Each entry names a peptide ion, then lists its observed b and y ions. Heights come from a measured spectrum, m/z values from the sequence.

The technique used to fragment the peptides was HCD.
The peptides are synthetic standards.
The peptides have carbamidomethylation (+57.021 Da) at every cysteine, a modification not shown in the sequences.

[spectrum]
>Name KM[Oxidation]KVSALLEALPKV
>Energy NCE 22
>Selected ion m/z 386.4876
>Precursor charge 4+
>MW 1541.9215
Ion m/z & Abund [%] & Annotation \\
118.086 & 3.0 & y1 \\
172.121 & 7.0 & y3^2 \\
228.663 & 3.0 & y4^2 \\
246.181 & 12.0 & y2 \\
276.138 & 2.0 & b2 \\
343.234 & 100.0 & y3 \\
385.245 & 1.0 & y7^2 \\
387.731 & 17.0 & b7^2 \\
444.273 & 24.0 & b8^2 \\
456.318 & 11.0 & y4 \\
503.301 & 2.0 & b4 \\
508.794 & 31.0 & b9^2 \\
527.355 & 15.0 & y5 \\
544.313 & 56.0 & b10^2 \\
656.398 & 2.0 & y6 \\
661.370 & 2.0 & b6 \\
774.454 & 5.0 & b7 \\
1016.581 & 1.0 & b9 \\

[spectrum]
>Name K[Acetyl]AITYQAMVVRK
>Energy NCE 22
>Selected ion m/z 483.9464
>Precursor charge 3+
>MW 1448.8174
Ion m/z & Abund [%] & Annotation \\
147.113 & 7.0 & y1 \\
242.150 & 20.0 & b2 \\
316.699 & 11.0 & y5^2 \\
352.218 & 11.0 & y6^2 \\
355.234 & 8.0 & b3 \\
374.205 & 18.0 & b6^2 \\
402.282 & 8.0 & y3 \\
409.724 & 12.0 & b7^2 \\
416.247 & 5.0 & y7^2 \\
456.282 & 6.0 & b4 \\
497.779 & 6.0 & y8^2 \\
501.351 & 21.0 & y4 \\
548.303 & 28.0 & y9^2 \\
604.845 & 100.0 & y10^2 \\
619.345 & 9.0 & b5 \\
632.391 & 23.0 & y5 \\
640.363 & 38.0 & y11^2 \\
652.363 & 2.0 & b11^2 \\
703.428 & 27.0 & y6 \\
747.404 & 6.0 & b6 \\
818.441 & 14.0 & b7 \\

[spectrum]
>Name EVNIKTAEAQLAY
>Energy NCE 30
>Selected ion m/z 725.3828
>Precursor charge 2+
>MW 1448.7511
Ion m/z & Abund [%] & Annotation \\
182.081 & 69.0 & y1 \\
229.118 & 36.0 & b2 \\
253.118 & 72.0 & y2 \\
343.161 & 46.0 & b3 \\
343.198 & 5.0 & b6^2 \\
366.202 & 12.0 & y3 \\
456.245 & 23.0 & b4 \\
478.756 & 21.0 & b9^2 \\
494.261 & 5.0 & y4 \\
542.785 & 70.0 & b10^2 \\
599.327 & 24.0 & b11^2 \\
634.846 & 5.0 & b12^2 \\
685.388 & 7.0 & b6 \\
756.425 & 9.0 & b7 \\
885.468 & 29.0 & b8 \\
956.505 & 40.0 & b9 \\
994.520 & 9.0 & y9 \\
1084.563 & 100.0 & b10 \\
1197.647 & 9.0 & b11 \\

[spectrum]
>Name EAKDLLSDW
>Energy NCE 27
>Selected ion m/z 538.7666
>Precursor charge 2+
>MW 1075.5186
Ion m/z & Abund [%] & Annotation \\
201.087 & 2.0 & b2 \\
205.097 & 100.0 & y1 \\
320.124 & 43.0 & y2 \\
407.156 & 11.0 & y3 \\
444.209 & 3.0 & b4 \\
520.240 & 4.0 & y4 \\
557.293 & 8.0 & b5 \\
670.377 & 16.0 & b6 \\
757.409 & 10.0 & b7 \\
872.436 & 33.0 & b8 \\
876.446 & 6.0 & y7 \\
947.483 & 1.0 & y8 \\

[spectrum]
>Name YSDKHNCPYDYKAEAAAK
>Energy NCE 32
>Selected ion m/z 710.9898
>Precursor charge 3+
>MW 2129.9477
Ion m/z & Abund [%] & Annotation \\
147.113 & 82.4 & y1 \\
218.150 & 44.1 & y2 \\
251.103 & 26.5 & b2 \\
360.224 & 35.3 & y4 \\
426.235 & 70.6 & y8^2 \\
560.304 & 94.1 & y6 \\
583.240 & 33.8 & b9^2 \\
613.806 & 29.4 & y11^2 \\
640.754 & 72.1 & b10^2 \\
688.399 & 32.3 & y7 \\
693.822 & 35.3 & y12^2 \\
745.326 & 48.5 & b6 \\
819.372 & 100.0 & y14^2 \\
851.462 & 58.8 & y8 \\
905.357 & 52.9 & b7 \\
966.489 & 57.4 & y9 \\
984.449 & 41.2 & y17^2 \\
992.928 & 25.0 & b17^2 \\
1002.410 & 30.9 & b8 \\
1226.605 & 57.4 & y11 \\

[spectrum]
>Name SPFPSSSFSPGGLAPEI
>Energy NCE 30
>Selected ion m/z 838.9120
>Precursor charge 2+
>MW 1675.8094
Ion m/z & Abund [%] & Annotation \\
185.092 & 2.0 & b2 \\
261.145 & 5.0 & y2 \\
332.160 & 3.0 & b3 \\
358.197 & 100.0 & y3 \\
429.234 & 11.0 & y4 \\
516.245 & 1.0 & b5 \\
603.277 & 1.0 & b6 \\
690.309 & 2.0 & b7 \\
753.414 & 4.0 & y8 \\
837.378 & 5.0 & b8 \\
924.410 & 7.0 & b9 \\
1135.505 & 6.0 & b12 \\
1248.589 & 5.0 & b13 \\
1319.627 & 15.0 & b14 \\